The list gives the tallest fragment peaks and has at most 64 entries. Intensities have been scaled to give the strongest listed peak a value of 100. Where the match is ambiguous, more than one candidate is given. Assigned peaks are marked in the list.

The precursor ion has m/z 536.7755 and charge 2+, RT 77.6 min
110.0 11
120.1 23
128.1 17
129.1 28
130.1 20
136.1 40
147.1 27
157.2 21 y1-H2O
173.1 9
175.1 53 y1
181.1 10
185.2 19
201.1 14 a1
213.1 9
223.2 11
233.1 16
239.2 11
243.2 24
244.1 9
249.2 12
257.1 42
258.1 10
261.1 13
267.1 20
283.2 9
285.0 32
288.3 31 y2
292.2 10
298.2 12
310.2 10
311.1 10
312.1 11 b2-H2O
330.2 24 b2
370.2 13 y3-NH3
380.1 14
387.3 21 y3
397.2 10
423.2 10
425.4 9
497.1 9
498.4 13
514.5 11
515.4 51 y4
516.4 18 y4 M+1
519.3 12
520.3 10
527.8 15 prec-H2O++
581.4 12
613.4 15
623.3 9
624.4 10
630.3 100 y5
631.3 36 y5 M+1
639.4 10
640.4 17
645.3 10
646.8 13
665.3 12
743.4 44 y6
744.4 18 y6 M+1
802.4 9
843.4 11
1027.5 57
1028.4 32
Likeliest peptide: C(nem)TLDQVIR - 99%
Modifications: N-ethylmaleimide on C1 | Formula: C45H77N13O15S | Theoretical neutral mass: 1071.5383 Da | Precursor mass error: -1.7 ppm | Matched intensity: 38% | Measured neutral mass: 1071.536 Da

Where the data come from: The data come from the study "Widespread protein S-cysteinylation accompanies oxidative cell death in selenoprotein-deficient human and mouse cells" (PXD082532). The study's record names Homo sapiens and Mus musculus. The sample: extract: in-gel tryptic digest. The digest was prepared with trypsin. Fragmentation: HCD; instrument: Orbitrap Fusion Lumos. Fragments were measured at unit resolution, so match them within 0.5 m/z.